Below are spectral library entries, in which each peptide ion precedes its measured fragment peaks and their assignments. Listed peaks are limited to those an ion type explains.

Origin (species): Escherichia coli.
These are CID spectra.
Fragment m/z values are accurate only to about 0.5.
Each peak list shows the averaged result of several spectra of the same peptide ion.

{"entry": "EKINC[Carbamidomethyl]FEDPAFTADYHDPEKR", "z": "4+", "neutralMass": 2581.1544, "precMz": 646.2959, "mzs": [1037.4,1036.3,895.9,831.5,773.8,689.9,676.5,627.2,616.5,602.7,593.9,554.8,530.4,529.4,518.7,516.5,472.9,460.4,303.3], "intensities": [9,13,15,32,73,81,6,8,49,10,17,27,10,6,9,100,16,10,5], "annotation": ["b8 isotope","b8","y15(2+)","y14(2+)","y13(2+)","y11(2+)","b11(2+)","b5-H2O or y5-NH3","y10(2+)","b10(2+)","b10-H2O(2+)","y14(3+)","y8(2+)","y4","b8(2+)","y13(3+)","y7(2+)","y11(3+)","y2"]}
Posterior probability: 99%

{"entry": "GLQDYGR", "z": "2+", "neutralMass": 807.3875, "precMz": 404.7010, "mzs": [639.3,638.3,622.3,621.2,577.2,511.2,510.2,414.3,378.3,376.3,319.7,310.8,299.3,232.2,171.1,143.1], "intensities": [17,75,3,9,6,12,72,3,3,2,100,32,12,9,15,10], "annotation": ["y5 isotope","y5","y5-NH3 isotope","y5-NH3","b5","y4 isotope","y4","b4","y3-NH3","y6(2+)","y5(2+)","y5-H2O(2+)","b3","y2","b2","a2"]}
Posterior probability: 99%

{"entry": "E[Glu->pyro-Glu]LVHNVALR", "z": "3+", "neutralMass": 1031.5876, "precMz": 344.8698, "mzs": [675.4,674.4,576.3,575.3,461.3,458.4,405.0,373.5,360.3,359.3,355.4,296.3,288.3,287.1,225.2,197.2,175.2], "intensities": [4,12,11,41,18,7,23,32,16,100,46,11,52,9,4,9,4], "annotation": ["b6 isotope","b6","b5 isotope","b5","b4 or y8(2+)","y4","y7(2+)","b7(2+)","y3 isotope","y3","y6(2+)","a3","y2 or b5(2+)","y5(2+)","b2","a2","y1"]}
Posterior probability: 99%

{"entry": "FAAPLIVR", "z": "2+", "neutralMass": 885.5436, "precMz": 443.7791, "mzs": [739.3,669.4,668.4,598.4,597.3,334.9,299.5,290.0,274.3,218.9,191.3], "intensities": [5,17,69,19,100,20,12,32,3,35,12], "annotation": ["y7","y6 isotope","y6","y5 isotope","y5","y6(2+)","y5(2+)","b3","y2","b2","a2"]}
Posterior probability: 99%

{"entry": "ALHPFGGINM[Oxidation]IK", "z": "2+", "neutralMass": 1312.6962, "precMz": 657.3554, "mzs": [1167.4,1054.5,993.5,992.4,974.6,895.5,748.5,565.5,521.2,407.1,322.2,304.3], "intensities": [3,2,52,100,7,6,9,44,2,1,35,25], "annotation": ["b11","b10","y9 isotope","y9","y9-H2O","y8","y7","y10(2+)","y4","y3","b3","b3-H2O"]}
Posterior probability: 99%

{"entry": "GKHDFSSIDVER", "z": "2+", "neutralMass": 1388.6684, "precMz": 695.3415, "mzs": [1216.4,1215.6,1205.6,1204.6,1067.3,988.5,987.5,953.4,952.3,872.5,806.4,805.4,718.5,686.2,672.3,655.4,631.4,603.0,586.1,585.2,518.2,438.4,404.4,403.3,305.2], "intensities": [2,3,5,9,22,3,8,11,19,2,6,15,5,25,3,10,2,100,2,6,4,5,2,12,5], "annotation": ["b11 isotope","b11","y10 isotope","y10","y9","b9 isotope","b9","y8 isotope","y8","b8","y7 isotope","y7","y6","precursor-H2O(2+)","b6","b6-NH3","y5","y10(2+)","b5 isotope","b5","y4","b4","y3 isotope","y3","b3-H2O"]}
Posterior probability: 99%